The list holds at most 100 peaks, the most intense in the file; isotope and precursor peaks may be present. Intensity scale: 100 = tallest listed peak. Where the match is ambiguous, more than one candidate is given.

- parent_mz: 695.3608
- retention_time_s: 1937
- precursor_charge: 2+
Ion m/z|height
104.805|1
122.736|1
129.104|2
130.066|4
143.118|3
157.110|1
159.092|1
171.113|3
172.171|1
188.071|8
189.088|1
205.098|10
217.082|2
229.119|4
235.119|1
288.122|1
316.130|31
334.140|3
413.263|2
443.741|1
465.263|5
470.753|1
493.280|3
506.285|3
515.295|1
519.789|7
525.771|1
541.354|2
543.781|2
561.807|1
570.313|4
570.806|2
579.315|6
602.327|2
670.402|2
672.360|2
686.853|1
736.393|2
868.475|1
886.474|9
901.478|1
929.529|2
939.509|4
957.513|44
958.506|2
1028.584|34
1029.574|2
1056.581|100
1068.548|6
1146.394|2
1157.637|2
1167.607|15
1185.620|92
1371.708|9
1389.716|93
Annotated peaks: int. AV-CO (143.12); Imm-W (159.09); int. AV (171.11); int. ES-CO (189.09); y1 (205.10); int. ES (217.08); int. VE (229.12); int. SEA (288.12); y2-H2O (316.13); y2 (334.14); b3 (413.26); b7++ (443.74); b9-H2O++ (519.79); b4 (541.35); b5 (670.40); parent-NH3++ (686.85); b7 (886.47); b8-H2O (939.51); b8 (957.51); a9 (1028.58); b9 (1056.58); b10-H2O (1167.61); b10 (1185.62); parent (1389.72)
ID: RQKKESEAVEW [0.99]
PTMs: none; Molecular formula: C60H96N18O20; Calculated mass: 1388.7048 Da; Precursor error: +1.6 ppm; Matched intensity: 85%; Protein's organism: Homo sapiens; Stretches of unproven order: R1-K3, S6-E7

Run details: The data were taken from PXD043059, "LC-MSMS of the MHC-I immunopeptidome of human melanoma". Sample source (organism): Homo sapiens. Experimental condition: extract: MHC class I immunoprecipitated peptides. Protease: none. Instrument: orbitrap.